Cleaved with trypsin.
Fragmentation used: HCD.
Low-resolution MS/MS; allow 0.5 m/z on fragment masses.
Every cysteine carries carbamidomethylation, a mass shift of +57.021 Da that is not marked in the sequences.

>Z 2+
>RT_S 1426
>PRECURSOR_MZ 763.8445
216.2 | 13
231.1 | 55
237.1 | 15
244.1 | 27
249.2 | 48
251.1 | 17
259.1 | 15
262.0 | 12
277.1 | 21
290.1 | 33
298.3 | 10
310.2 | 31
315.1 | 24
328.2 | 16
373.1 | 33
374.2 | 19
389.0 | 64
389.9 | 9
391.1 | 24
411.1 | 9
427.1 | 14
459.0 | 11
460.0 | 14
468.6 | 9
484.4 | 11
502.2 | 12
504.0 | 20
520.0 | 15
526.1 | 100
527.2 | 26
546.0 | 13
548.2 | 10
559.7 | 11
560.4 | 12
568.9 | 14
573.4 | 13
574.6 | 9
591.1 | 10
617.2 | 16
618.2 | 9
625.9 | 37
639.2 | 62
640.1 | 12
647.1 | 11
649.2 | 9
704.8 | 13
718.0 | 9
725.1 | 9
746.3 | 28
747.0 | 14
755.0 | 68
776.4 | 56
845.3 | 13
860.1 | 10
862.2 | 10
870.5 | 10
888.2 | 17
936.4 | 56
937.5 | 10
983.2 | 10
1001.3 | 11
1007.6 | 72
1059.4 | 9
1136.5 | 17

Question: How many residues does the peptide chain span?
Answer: Residue count: 12.

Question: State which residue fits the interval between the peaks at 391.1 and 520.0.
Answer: A gap of 128.9 fits glutamate (E), residue mass 129.0.

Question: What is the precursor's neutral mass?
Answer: That works out to 1525.674 Da: (m/z − 1.00728) × 2.

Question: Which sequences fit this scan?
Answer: EFNEACHLHVDR (prob. 99%)

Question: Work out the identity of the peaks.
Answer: y4 at 526.1 | y8 at 1007.6 | precursor-H2O++ at 755.0 | y3 at 389.0 | y5 at 639.2 | y7 at 936.4 | y6 at 776.4 | a2 at 249.2 | y10++ at 625.9 | b3-H2O at 373.1 | y2 at 290.1 | y4 M+1 at 527.2 | b3 at 391.1 | b2 at 277.1 | b7 at 888.2 | y9 at 1136.5 | b2-H2O at 259.1 | b4 at 520.0 | y9++ at 568.9 | b4-H2O at 502.2 | y5 M+1 at 640.1 | b8 at 1001.3 | b5 at 591.1 | y7 M+1 at 937.5 | y3 M+1 at 389.9

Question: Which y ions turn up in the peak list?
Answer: y2, y3, y4, y5, y6, y7, y8, y9 and y10.

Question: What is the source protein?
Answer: Uncharacterized protein YusF (yusF, O32172), residues 99 to 110 (not unique: other genes encoding it, 1).